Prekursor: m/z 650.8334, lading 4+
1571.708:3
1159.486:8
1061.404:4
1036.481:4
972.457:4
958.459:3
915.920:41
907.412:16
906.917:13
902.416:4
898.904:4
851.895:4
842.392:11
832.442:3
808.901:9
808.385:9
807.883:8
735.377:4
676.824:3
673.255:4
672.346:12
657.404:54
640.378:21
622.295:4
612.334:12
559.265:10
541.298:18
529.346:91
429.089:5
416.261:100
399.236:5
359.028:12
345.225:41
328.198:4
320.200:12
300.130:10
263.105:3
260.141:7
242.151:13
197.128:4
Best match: MKNNAIVC[Carbamidomethyl]NIGHFDSEIQIAGLR, probability 90%
Calculated mass: 2599.2999 Da | Error: +1.8 ppm | Bond coverage: 10 of 22 | From protein: Adenosylhomocysteinase (ahcY, Q9ABH0) | Protein positions: 323-345 | Protein's organism: Caulobacter vibrioides | Order not fixed by the main ion series: M1-K2, N3-A5, V7-H12, F13-D14, S15-E16, G21-R23
Peak assignments: 242.151: internal IQ; 260.141: b2; 300.130: internal NNA; 328.198: y3-NH3; 345.225: y3; 399.236: y4-NH3; 416.261: y4; 529.346: y5; 559.265: b5; 640.378: y6-NH3; 657.404: y6; 672.346: b6; 676.824: b12^2; 807.883: b14^2; 808.385: b14^2 M+1; 842.392: b15-H2O^2; 906.917: b16-H2O^2; 907.412: b16-NH3^2; 915.920: b16^2; 972.457: b17^2; 1036.481: b18^2

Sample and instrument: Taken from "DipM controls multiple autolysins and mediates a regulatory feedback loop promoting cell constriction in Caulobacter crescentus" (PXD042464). The origin of the sample is Caulobacter vibrioides. Experimental condition: strain: NA1000 derivative; material: cells; extract: anti-FLAG co-immunoprecipitation after formaldehyde crosslinking. Digested with trypsin. MS instrument: Q Exactive Plus | fragmentation: HCD.